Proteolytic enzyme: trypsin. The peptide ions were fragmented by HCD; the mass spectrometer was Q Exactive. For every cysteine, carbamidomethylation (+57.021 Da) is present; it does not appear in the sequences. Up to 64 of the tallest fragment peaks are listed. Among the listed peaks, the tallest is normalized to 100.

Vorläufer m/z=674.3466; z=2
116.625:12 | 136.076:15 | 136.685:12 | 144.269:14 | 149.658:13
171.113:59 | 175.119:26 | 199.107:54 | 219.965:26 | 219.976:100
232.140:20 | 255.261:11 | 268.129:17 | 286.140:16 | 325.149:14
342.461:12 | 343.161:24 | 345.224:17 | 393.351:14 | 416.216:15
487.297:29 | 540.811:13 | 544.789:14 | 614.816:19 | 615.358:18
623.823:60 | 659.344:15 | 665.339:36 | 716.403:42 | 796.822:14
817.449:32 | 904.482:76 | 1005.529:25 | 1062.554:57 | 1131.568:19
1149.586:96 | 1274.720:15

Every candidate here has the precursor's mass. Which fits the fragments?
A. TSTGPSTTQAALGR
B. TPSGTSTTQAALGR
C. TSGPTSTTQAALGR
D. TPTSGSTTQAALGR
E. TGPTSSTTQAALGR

TPSGTSTTQAALGR, labeled B. The number of matched b and y ions is 9 for A, 15 for B, 11 for C, 11 for D and 9 for E.

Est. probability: 99%
Fragment matches:
m/z 171.113: a_2
m/z 175.119: y_1
m/z 199.107: b_2
m/z 232.140: y_2
m/z 268.129: b_3-H2O
m/z 286.140: b_3
m/z 325.149: b_4-H2O
m/z 343.161: b_4
m/z 345.224: y_3
m/z 487.297: y_5
m/z 614.816: y_13-H2O 2+
m/z 615.358: y_6
m/z 623.823: y_13 2+
m/z 665.339: prec-H2O 2+
m/z 716.403: y_7
m/z 817.449: y_8
m/z 904.482: y_9
m/z 1005.529: y_10
m/z 1062.554: y_11
m/z 1131.568: y_12-H2O
m/z 1149.586: y_12